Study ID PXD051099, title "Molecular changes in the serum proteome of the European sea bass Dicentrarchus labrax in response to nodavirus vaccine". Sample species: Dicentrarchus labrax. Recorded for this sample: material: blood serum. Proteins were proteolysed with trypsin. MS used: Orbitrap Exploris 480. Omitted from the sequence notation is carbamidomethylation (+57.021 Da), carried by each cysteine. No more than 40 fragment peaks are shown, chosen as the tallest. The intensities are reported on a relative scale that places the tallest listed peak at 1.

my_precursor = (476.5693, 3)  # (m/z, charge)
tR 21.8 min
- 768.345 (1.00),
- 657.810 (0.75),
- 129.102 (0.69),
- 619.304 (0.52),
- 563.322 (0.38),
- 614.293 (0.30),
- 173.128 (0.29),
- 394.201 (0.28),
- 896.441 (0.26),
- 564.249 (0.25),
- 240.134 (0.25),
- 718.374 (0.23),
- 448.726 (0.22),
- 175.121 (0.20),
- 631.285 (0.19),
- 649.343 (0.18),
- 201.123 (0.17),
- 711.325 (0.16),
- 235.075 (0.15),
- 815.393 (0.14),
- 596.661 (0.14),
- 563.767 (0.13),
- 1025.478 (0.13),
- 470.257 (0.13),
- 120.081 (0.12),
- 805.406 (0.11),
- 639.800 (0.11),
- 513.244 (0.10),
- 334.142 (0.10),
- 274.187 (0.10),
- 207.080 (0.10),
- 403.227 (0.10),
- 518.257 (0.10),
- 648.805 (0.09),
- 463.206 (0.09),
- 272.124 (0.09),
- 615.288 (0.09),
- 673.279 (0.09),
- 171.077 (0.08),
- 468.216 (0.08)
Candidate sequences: {"ISTTEKGFTCQR": "99%"}
Chemical formula: C59H98N18O21S; Theoretical neutral mass: 1426.6875 Da; Mass error: -1.0 ppm; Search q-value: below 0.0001; Precursor neutral mass: 1426.686 Da
Fragment annotation: 120.081 [imm(F)], 173.128 [a2], 175.121 [y1], 201.123 [b2], 448.726 [y7²⁺], 463.206 [y3], 513.244 [y8²⁺], 563.767 [y9²⁺], 564.249 [y4], 614.293 [y10²⁺], 648.805 [y11-H2O²⁺], 657.810 [y11²⁺], 711.325 [y5], 768.345 [y6], 896.441 [y7], 1025.478 [y8]
Another precursor seems to contribute: M[Oxidation]SVTDEVR, charge 2, m/z 476.72; its peaks: 235.075 [b2], 274.187 [y2], 334.142 [b3], 403.227 [y3], 518.257 [y4], 619.304 [y5], 718.374 [y6], 805.406 [y7]